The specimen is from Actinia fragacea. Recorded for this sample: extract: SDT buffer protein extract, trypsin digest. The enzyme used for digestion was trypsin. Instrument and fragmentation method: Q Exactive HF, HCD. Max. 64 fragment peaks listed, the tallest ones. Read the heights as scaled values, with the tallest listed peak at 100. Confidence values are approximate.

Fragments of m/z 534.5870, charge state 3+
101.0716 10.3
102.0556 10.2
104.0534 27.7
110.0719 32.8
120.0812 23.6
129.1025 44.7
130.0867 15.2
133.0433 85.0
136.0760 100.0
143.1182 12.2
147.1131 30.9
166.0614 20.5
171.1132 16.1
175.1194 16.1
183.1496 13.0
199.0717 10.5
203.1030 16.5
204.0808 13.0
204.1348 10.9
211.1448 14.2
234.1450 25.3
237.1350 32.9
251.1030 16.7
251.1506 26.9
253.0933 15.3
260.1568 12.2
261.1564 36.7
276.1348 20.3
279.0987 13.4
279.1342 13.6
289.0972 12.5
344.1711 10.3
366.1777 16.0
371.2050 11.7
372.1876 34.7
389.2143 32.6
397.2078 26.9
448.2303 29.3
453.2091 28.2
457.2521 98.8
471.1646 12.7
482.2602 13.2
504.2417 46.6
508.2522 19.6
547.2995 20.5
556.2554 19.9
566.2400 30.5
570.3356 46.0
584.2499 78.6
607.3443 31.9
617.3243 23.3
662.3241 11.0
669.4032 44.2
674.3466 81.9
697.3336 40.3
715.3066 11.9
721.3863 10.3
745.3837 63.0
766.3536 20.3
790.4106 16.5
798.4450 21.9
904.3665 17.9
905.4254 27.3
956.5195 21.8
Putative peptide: IHDSMIC(+57.02)AGLDQGGK
Conf.: 0.99
Molecular formula: C65H108N20O23S2 | Monoisotopic mass: 1600.7338 Da | Precursor error: +3.4 ppm | Backbone bonds with an ion: 13 of 14 | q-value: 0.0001 | Protein: Uncharacterized protein LOC116301615 (LOC116301615, A0A6P8IID2) | Residues: 1262-1276 | Precursor neutral mass: 1600.739 Da | Stretches of unproven order: I1-H2
Fragment ions:
| m/z | ion |
|---|---|
| 101.0716 | imm(Q) |
| 104.0534 | imm(M) |
| 110.0719 | imm(H) |
| 129.1025 | y1-H2O+ |
| 130.0867 | y1-NH3+ |
| 133.0433 | imm(C(cam)) |
| 147.1131 | y1+ |
| 204.1348 | y2+ |
| 251.1506 | b2+ |
| 261.1564 | y3+ |
| 289.0972 | internal C(+57.02)AG |
| 366.1777 | b3+ |
| 371.2050 | y4-H2O+ |
| 372.1876 | y4-NH3+ |
| 389.2143 | y4+ |
| 453.2091 | b4+ |
| 471.1646 | internal HDSM |
| 504.2417 | y5+ |
| 556.2554 | a5+ |
| 566.2400 | b5-H2O+ |
| 584.2499 | b5+ |
| 617.3243 | y6+ |
| 674.3466 | y7+ |
| 697.3336 | b6+ |
| 745.3837 | y8+ |